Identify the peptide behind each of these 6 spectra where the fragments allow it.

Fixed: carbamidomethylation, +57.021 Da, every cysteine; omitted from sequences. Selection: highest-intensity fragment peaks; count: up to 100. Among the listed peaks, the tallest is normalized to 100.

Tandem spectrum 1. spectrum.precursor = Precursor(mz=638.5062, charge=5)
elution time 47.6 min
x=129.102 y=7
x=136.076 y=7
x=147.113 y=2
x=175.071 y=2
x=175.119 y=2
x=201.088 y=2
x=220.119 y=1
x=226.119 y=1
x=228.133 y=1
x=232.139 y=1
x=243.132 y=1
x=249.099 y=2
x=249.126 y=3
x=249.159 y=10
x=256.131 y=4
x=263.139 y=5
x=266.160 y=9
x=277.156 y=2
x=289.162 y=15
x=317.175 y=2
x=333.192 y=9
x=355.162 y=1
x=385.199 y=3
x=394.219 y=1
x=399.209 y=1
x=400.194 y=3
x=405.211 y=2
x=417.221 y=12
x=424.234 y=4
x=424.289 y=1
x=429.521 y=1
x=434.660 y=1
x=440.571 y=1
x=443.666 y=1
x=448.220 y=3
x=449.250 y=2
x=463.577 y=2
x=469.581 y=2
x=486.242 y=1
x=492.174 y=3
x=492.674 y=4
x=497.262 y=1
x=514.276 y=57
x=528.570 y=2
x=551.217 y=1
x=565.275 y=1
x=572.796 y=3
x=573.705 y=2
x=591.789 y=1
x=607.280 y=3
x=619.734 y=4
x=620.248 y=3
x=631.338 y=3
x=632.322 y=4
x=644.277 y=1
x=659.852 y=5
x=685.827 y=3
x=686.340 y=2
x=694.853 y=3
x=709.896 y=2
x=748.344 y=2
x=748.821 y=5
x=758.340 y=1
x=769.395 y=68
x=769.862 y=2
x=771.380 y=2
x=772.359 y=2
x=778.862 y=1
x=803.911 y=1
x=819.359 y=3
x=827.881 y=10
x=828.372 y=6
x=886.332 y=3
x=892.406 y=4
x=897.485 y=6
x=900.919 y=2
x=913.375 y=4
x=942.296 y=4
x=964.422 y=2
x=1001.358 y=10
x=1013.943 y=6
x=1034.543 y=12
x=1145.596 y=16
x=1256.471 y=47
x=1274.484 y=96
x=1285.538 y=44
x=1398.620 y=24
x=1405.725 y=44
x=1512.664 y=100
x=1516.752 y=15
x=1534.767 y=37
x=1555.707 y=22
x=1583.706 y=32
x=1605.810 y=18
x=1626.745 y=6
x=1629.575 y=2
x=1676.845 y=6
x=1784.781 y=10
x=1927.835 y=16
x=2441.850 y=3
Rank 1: IYQNIQDGSLDLNAAESGVQHKPSAPQGGR plus a calcium ion in place of two protons (+37.947 Da), site not determined 0.90
Fragment ions: y1 at 175.119, y2 at 232.139, y3 at 289.162, y4 at 417.221, y5 at 514.276, y8 at 769.395, y8++ at 385.199, y9 at 897.485, y9++ at 449.250, y10 at 1034.543, y12++ at 631.338, y13++ at 659.852, y14 at 1405.725, y15 at 1534.767, y16 at 1605.810, y17 at 1676.845, b2 at 277.156, b3 at 405.211, b7 at 913.375, b11 at 1285.538, b12 at 1398.620, b13 at 1512.664, b14 at 1583.706, b18 at 1927.835, b25+++ at 892.406, y4-H2O at 399.209, y4-NH3 at 400.194, y5-NH3++ at 249.126, y11-NH3 at 1145.596, y11-H2O++ at 572.796, y14-NH3++ at 694.853, y15-H2O at 1516.752, a2 at 249.159, a14 at 1555.707, int AE at 201.088, int PQ at 226.119, int NI at 228.133, int PSA at 256.131, int HK at 266.160, int QHK at 394.219, Y immonium at 136.076

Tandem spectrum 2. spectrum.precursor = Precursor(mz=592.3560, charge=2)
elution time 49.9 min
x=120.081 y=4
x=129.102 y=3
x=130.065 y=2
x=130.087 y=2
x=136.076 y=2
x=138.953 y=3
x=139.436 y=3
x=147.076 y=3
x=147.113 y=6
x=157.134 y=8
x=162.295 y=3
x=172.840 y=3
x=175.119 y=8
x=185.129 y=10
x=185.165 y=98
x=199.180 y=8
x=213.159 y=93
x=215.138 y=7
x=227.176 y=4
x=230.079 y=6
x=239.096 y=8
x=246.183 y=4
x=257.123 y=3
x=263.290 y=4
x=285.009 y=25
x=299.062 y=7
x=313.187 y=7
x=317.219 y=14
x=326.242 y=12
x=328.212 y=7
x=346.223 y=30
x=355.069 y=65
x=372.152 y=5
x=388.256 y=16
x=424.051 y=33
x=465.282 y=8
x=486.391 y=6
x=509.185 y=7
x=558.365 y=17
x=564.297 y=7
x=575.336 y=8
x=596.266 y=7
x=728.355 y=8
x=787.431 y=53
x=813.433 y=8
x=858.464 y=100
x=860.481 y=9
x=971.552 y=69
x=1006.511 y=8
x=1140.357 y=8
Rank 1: VLIANN[+0.9840]GIAAVK 0.85; or VLIAN[+0.9840]NGIAAVK 0.15
Too few site-determining ions to place the modification firmly.
Formula: C53H94N14O16 | Matched intensity: 63% | Bonds covered: 8 of 11
Fragment ions (best match): y1 at 147.113, y2 at 246.183, y3 at 317.219, y4 at 388.256, y6 at 558.365, y8 at 787.431, y9 at 858.464, y10 at 971.552, b2 at 213.159, b3 at 326.242, y1-H2O at 129.102, y1-NH3 at 130.087, a2 at 185.165, int IA-CO at 157.134, int IA at 185.129, int LI-CO at 199.180, int LI at 227.176, int NN[+0.9840] at 230.079, int GIAA at 313.187

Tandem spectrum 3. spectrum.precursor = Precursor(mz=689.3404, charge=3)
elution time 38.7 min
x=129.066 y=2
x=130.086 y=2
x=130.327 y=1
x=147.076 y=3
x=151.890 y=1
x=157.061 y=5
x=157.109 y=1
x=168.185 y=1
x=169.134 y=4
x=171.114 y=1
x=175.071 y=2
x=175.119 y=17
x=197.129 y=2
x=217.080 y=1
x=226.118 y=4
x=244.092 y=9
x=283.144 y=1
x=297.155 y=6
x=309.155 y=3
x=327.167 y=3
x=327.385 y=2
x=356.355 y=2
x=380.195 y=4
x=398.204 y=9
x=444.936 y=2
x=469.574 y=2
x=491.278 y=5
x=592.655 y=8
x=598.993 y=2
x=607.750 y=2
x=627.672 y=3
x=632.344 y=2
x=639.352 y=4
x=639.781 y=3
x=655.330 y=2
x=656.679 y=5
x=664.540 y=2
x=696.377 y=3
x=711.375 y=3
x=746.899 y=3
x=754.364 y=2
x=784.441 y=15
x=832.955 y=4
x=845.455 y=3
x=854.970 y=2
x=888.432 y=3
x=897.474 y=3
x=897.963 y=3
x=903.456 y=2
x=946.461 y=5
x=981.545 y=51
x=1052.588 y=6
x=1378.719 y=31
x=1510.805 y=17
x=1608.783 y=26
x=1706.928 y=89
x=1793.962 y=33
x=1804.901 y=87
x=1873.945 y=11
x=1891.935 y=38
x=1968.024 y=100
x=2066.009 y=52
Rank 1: SSSPVTELASRS[+79.9663]PIRQDR 0.80; or SSSPVTELAS[+79.9663]RSPIRQDR 0.05
Too few site-determining ions to place the modification firmly.
Protein match: Serine/arginine repetitive matrix protein 2 (SRRM2, Q9UQ35) | Protein positions: 1101-1118
Fragment ions (best match): y1 at 175.119, y6 at 784.441, y13 at 1608.783, y15 at 1804.901, y16 at 1891.935, b2 at 175.071, y1-H2O at 157.109, y13-H3PO4 at 1510.805, y15-H3PO4 at 1706.928, y16-H3PO4 at 1793.962, b2-H2O at 157.061, b3-H2O at 244.092, a2 at 147.076, precursor-H3PO4+++ at 656.679, precursor at 2066.009, int PV-CO at 169.134, int PV at 197.129

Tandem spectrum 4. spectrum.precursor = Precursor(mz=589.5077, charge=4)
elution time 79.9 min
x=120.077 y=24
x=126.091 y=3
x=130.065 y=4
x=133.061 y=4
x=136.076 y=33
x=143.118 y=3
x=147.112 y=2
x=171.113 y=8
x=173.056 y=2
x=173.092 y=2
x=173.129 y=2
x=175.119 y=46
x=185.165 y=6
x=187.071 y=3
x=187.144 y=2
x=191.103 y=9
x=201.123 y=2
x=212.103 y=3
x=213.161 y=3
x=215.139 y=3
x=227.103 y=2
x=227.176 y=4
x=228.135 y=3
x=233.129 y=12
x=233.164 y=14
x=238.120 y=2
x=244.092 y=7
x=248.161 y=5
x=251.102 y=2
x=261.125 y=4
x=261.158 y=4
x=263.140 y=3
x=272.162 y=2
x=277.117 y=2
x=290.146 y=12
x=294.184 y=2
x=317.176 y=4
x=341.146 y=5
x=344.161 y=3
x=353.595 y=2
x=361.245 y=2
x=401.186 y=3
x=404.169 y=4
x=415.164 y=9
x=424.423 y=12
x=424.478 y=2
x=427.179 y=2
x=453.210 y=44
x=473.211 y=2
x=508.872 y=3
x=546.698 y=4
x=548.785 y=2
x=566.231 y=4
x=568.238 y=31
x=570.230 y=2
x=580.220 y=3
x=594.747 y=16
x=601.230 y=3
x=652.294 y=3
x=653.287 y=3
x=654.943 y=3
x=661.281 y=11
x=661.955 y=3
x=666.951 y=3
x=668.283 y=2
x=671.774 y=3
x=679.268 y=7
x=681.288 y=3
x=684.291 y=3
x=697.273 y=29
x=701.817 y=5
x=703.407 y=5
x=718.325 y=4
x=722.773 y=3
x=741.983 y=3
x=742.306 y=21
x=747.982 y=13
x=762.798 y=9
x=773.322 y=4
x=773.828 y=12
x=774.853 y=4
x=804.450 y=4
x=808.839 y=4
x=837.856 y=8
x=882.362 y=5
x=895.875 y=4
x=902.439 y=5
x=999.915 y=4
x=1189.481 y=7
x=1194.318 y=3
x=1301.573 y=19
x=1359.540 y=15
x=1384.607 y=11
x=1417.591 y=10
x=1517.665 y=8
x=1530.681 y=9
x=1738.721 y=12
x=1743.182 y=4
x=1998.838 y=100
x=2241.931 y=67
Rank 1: IGGEPYTLGLFDTAGQEDYDR with a calcium ion in place of two protons (+37.947 Da); the site is not settled 0.90
Fragment ions: y1 at 175.119, y2 at 290.146, y3 at 453.210, y4 at 568.238, y5 at 697.273, y7 at 882.362, y13++ at 762.798, y15 at 1738.721, y17 at 1998.838, y17++ at 999.915, y20 at 2241.931, b2 at 171.113, b3 at 228.135, b12 at 1301.573, b15 at 1530.681, y5-H2O at 679.268, y6-H2O++ at 404.169, b13-H2O at 1384.607, a2 at 143.118, int TA at 173.092, int GE at 187.071, int TL-CO at 187.144, int TL at 215.139, int EP at 227.103, int PY-CO at 233.129, int LF-CO at 233.164, int GGE at 244.092, int PY at 261.125, int LF at 261.158, int TLG at 272.162, int GGEP at 341.146, Y immonium at 136.076

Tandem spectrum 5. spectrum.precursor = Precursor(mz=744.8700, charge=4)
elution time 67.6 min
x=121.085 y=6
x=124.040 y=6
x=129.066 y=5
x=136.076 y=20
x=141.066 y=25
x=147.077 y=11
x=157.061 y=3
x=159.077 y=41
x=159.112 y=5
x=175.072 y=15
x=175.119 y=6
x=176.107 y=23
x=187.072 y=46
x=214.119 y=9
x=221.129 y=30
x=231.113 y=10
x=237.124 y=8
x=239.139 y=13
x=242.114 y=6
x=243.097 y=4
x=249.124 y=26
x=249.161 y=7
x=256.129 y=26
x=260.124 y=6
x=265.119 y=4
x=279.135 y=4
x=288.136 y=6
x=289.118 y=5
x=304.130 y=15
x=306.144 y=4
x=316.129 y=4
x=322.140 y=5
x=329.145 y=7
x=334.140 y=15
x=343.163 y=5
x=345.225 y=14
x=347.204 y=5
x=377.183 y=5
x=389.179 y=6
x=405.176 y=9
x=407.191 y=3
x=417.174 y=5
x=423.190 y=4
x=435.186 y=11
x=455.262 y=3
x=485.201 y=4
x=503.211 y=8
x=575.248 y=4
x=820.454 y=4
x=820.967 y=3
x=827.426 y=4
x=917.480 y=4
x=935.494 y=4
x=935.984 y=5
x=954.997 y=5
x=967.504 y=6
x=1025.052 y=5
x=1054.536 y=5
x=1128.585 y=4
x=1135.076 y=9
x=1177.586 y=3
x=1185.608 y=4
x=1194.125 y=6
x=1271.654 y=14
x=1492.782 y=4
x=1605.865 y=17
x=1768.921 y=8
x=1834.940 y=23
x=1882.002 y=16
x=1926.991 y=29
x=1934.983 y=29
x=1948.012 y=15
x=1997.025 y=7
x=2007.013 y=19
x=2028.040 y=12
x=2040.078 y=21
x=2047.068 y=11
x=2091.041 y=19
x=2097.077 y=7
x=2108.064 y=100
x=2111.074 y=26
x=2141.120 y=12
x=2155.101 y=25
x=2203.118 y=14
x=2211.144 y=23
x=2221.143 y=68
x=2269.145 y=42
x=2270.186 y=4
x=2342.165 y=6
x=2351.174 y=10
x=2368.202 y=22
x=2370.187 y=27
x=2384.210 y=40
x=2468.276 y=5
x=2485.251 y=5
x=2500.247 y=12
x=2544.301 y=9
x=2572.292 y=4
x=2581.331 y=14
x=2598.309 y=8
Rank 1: none found

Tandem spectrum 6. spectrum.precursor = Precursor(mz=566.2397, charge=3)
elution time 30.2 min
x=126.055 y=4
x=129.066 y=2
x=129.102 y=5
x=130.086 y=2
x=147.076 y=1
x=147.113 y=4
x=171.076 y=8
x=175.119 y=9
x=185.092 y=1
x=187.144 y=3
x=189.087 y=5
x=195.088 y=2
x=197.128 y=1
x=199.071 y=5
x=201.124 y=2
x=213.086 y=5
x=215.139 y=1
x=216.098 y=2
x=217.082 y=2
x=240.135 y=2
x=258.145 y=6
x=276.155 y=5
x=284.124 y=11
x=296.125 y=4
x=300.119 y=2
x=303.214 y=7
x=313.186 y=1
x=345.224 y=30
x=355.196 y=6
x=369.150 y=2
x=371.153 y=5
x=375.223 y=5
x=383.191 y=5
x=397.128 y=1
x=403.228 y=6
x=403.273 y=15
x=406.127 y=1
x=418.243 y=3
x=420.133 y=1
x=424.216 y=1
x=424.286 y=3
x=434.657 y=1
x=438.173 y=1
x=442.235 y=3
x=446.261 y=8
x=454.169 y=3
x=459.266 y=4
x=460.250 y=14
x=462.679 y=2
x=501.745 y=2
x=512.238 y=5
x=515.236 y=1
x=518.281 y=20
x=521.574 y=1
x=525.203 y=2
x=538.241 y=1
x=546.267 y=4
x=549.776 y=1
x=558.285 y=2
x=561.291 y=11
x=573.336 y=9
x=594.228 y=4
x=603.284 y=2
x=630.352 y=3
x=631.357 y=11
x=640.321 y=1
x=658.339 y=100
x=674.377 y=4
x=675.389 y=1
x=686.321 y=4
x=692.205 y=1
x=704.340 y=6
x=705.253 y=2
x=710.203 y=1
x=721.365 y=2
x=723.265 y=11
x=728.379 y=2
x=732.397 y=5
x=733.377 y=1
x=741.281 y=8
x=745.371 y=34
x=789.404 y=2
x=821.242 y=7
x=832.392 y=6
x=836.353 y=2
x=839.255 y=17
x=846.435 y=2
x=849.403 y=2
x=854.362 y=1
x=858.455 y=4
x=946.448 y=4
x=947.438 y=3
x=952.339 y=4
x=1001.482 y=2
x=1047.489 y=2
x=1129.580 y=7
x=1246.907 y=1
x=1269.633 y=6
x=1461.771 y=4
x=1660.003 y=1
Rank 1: SSGHS[+79.9663]SSELSPDAVEK 0.70; or SSGHSS[+79.9663]SELSPDAVEK 0.20
Too few site-determining ions to place the modification firmly.
Protein match: Serine/arginine repetitive matrix protein 2 (SRRM2, Q9UQ35) | Protein positions: 1378-1393
Fragment ions (best match): y1 at 147.113, y2 at 276.155, y3 at 375.223, y4 at 446.261, y5 at 561.291, y6 at 658.339, y7 at 745.371, y8 at 858.455, b4 at 369.150, b8 at 839.255, b8++ at 420.133, b9 at 952.339, y1-H2O at 129.102, y1-NH3 at 130.086, y2-H2O at 258.145, b5-H3PO4 at 438.173, b6-H3PO4 at 525.203, b7-H2O at 692.205, b8-H3PO4 at 741.281, b8-H2O at 821.242, b9-H3PO4 at 854.362, a2 at 147.076, int SP at 185.092, int SE-CO at 189.087, int GH at 195.088, int SE-H2O at 199.071, int LS at 201.124, int PD at 213.086, int SE at 217.082, int PDA at 284.124, int SPD at 300.119, int SPDA at 371.153, int PDAV at 383.191, int PDAVE at 512.238

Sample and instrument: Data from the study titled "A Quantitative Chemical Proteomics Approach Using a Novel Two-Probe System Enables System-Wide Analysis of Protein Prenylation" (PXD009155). Species in the dataset: Homo sapiens and Mus musculus. Protease for the digest: trypsin. Instrument of acquisition: Q Exactive.